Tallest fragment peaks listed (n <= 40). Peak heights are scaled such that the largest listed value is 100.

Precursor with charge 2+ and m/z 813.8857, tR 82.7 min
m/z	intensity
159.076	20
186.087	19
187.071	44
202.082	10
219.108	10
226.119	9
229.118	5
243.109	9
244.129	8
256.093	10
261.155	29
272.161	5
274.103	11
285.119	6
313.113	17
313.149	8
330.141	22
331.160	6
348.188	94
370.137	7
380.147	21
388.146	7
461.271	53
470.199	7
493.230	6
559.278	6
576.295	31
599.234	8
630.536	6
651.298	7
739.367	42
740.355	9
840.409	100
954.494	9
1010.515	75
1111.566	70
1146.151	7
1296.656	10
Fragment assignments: none made
Match: not identified

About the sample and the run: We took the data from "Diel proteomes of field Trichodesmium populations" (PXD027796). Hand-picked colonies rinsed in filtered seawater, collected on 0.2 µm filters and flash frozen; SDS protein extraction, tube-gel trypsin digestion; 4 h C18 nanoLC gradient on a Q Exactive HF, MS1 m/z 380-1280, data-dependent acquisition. The sample: organism: Trichodesmium; material: colonies of mixed morphology; setting: open ocean surface, subtropical Atlantic; extract: SDS protein extract, tryptic digest. Proteins were cut into peptides with trypsin. The mass spectrometer was Q Exactive HF.